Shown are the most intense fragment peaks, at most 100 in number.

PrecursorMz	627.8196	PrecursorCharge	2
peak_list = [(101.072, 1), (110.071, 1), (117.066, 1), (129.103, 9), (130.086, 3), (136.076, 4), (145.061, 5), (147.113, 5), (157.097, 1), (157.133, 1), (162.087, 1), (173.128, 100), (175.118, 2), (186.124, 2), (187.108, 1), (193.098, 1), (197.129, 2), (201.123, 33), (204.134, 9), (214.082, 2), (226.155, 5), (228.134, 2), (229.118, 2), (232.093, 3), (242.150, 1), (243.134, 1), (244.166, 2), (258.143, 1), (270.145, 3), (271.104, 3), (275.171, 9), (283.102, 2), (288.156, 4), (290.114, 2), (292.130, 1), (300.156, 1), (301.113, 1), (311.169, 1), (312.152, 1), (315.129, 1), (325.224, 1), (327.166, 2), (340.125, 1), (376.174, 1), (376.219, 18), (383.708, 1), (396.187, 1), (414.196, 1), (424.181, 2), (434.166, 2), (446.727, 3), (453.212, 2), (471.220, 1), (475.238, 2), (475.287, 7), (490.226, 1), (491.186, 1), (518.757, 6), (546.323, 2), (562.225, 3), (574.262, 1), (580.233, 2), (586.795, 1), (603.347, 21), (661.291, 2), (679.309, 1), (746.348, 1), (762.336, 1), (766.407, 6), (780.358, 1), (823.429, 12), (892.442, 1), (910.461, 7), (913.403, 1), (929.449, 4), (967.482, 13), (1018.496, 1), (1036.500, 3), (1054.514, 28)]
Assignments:
  147.113 y1 +K
  204.134 y2 +G
  275.171 y3 +A
  376.219 y4 +T
  475.287 y5 +V
  546.323 y6 +A
  603.347 y7 +G
  766.407 y8 +Y
  383.708 y8++
  823.429 y9 +G
  910.461 y10 +S
  967.482 y11 +G
  1054.514 y12 +S
  201.123 b2 +SL
  288.156 b3 +S
  780.358 b9
  129.103 y1-H2O
  130.086 y1-NH3
  186.124 y2-H2O
  187.108 y2-NH3
  258.143 y3-NH3
  892.442 y10-H2O
  446.727 y10-H2O++
  475.238 y11-H2O++
  1036.500 y12-H2O
  518.757 y12-H2O++
  270.145 b3-H2O
  327.166 b4-H2O
  414.196 b5-H2O
  471.220 b6-H2O
  762.336 b9-H2O
  173.128 a2
  117.066 int(SG-CO)
  145.061 int(SG)
  214.082 int(SGS-H2O)
  228.134 int(GAV)
  232.093 int(SGS)
  292.130 int(YGA)
  136.076 Y immonium
Putative IDs:
  SLSGSGYGAVTAGK | very high, 99%
Calculated monoisotopic mass: 1253.6252 Da; Precursor mass error: -0.4 ppm; Backbone bonds with an ion: 12 of 13; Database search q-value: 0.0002; Protein match: Smoothelin-like protein 2 (Smtnl2, Q8CI12); Residues: 248-261; Neutral mass: 1253.625 Da; Order taken from the database: S1-L2

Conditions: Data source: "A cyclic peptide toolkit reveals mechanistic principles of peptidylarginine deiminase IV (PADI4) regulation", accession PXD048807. The specimen is from Mus musculus. Recorded for this sample: strain: E14 mouse embryonic stem cells; material: cell lysate; genotype: stable expression of human PADI4; extract: cyclic peptide pull-down. Proteins were subjected to digestion with trypsin. Instrument: Q Exactive; fragmentation: HCD.